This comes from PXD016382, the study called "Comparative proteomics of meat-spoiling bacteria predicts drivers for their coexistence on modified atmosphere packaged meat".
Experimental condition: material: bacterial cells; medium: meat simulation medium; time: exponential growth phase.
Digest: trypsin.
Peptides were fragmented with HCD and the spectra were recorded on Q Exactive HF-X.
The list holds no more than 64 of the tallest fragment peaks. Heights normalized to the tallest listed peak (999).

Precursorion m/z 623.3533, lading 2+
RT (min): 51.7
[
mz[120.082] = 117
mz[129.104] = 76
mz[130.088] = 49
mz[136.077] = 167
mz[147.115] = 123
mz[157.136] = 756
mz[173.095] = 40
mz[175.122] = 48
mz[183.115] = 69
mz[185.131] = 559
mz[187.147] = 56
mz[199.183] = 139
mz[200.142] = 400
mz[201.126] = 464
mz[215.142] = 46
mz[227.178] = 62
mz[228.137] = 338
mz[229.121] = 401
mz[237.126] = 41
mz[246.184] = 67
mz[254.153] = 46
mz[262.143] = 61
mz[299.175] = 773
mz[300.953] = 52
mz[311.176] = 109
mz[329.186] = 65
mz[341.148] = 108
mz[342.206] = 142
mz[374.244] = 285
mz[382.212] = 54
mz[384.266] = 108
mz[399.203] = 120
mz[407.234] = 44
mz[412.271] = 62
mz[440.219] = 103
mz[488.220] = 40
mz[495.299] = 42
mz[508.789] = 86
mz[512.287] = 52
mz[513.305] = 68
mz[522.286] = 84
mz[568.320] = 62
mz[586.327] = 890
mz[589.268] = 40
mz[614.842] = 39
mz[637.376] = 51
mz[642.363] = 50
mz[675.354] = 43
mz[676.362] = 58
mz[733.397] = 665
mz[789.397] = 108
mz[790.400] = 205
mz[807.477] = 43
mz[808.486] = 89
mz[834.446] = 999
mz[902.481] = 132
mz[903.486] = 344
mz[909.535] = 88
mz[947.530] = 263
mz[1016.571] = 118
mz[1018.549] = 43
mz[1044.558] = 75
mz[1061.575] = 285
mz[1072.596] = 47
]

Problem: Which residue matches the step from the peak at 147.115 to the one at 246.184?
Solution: Delta = 99.069; match: valine (V) (residue mass 99.068).

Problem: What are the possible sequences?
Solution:
- ALNLTFPDGAVK (confident, 99%)

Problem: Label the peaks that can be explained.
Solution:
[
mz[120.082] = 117 imm(F)
mz[129.104] = 76 y1-H2O
mz[130.088] = 49 y1-NH3
mz[136.077] = 167 ?
mz[147.115] = 123 y1
mz[157.136] = 756 a2
mz[173.095] = 40 ?
mz[175.122] = 48 ?
mz[183.115] = 69 ?
mz[185.131] = 559 b2
mz[187.147] = 56 internal LT-CO
mz[199.183] = 139 ?
mz[200.142] = 400 internal LN-CO
mz[201.126] = 464 ?
mz[215.142] = 46 internal LT
mz[227.178] = 62 ?
mz[228.137] = 338 internal LN
mz[229.121] = 401 ?
mz[237.126] = 41 ?
mz[246.184] = 67 y2
mz[254.153] = 46 ?
mz[262.143] = 61 ?
mz[299.175] = 773 b3
mz[300.953] = 52 ?
mz[311.176] = 109 internal NLT-H2O
mz[329.186] = 65 internal NLT
mz[341.148] = 108 internal PDGA
mz[342.206] = 142 ?
mz[374.244] = 285 y4
mz[382.212] = 54 ?
mz[384.266] = 108 ?
mz[399.203] = 120 ?
mz[407.234] = 44 ?
mz[412.271] = 62 ?
mz[440.219] = 103 internal PDGAV
mz[488.220] = 40 ?
mz[495.299] = 42 b5-H2O
mz[508.789] = 86 ?
mz[512.287] = 52 ?
mz[513.305] = 68 b5
mz[522.286] = 84 y10-H2O++
mz[568.320] = 62 y6-H2O
mz[586.327] = 890 y6
mz[589.268] = 40 ?
mz[614.842] = 39 precursor-NH3++
mz[637.376] = 51 ?
mz[642.363] = 50 b6-H2O
mz[675.354] = 43 ?
mz[676.362] = 58 ?
mz[733.397] = 665 y7
mz[789.397] = 108 ?
mz[790.400] = 205 ?
mz[807.477] = 43 ?
mz[808.486] = 89 ?
mz[834.446] = 999 y8
mz[902.481] = 132 ?
mz[903.486] = 344 ?
mz[909.535] = 88 ?
mz[947.530] = 263 y9
mz[1016.571] = 118 ?
mz[1018.549] = 43 ?
mz[1044.558] = 75 y10-NH3
mz[1061.575] = 285 y10
mz[1072.596] = 47 ?
]

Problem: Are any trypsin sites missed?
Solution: There are none.